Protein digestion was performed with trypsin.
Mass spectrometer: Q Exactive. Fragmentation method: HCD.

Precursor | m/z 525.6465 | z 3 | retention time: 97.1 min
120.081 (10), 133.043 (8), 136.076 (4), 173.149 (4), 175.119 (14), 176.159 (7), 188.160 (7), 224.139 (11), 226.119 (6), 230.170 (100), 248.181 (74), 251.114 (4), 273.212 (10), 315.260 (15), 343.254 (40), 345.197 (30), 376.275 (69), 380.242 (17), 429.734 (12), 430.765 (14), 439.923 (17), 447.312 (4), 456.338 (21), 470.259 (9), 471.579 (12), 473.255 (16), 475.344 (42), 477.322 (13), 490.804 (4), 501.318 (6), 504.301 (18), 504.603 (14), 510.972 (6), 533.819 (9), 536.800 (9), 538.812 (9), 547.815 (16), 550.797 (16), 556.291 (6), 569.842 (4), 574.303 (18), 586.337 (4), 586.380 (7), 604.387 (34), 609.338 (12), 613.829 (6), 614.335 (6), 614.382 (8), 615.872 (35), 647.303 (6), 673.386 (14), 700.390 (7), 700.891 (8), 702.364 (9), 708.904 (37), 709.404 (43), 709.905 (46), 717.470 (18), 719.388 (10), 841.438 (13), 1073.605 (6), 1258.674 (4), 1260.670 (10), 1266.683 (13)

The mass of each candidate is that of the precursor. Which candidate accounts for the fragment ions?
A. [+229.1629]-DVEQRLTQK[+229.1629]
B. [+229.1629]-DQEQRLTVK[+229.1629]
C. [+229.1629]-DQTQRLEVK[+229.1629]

[+229.1629]-DQTQRLEVK[+229.1629], labeled C.

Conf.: confident
Annotated peaks: 230.17 intact tag | 376.28 y1 | 475.34 y2 | 615.87 y8++ | 604.39 y3 | 345.20 b1 | 717.47 y4 | 574.30 b3 | 473.26 b2 | 550.80 b7++ | 841.44 b5-NH3 | 429.73 b5++ | 702.36 b4 | 586.38 y3-H2O | 556.29 b3-H2O | 501.32 y6++